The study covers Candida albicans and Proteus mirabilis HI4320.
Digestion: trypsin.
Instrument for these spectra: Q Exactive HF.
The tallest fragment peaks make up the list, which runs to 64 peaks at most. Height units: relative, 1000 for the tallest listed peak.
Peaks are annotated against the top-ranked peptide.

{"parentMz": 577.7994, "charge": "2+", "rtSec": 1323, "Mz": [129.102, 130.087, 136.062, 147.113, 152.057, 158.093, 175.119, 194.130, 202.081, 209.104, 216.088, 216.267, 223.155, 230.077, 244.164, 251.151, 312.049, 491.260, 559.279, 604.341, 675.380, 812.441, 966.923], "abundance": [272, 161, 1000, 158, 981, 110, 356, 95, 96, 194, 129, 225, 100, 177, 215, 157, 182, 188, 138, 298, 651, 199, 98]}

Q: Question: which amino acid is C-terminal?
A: Arginine (R).

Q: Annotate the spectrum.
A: 175.119 [y_1], 491.260 [y_4], 604.341 [y_5], 675.380 [y_6], 812.441 [y_7], 230.077 [b_2], 158.093 [y_1-NH3], 202.081 [a_2]

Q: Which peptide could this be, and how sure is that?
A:
* NDLHAITQSR	0.99

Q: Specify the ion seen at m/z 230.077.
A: m/z 230.077: b_2, the first 2 residues (ND), charge 1+.

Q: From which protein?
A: Phospho-2-dehydro-3-deoxyheptonate aldolase (aroF, B4EUW8, Proteus mirabilis), residues 34 to 43.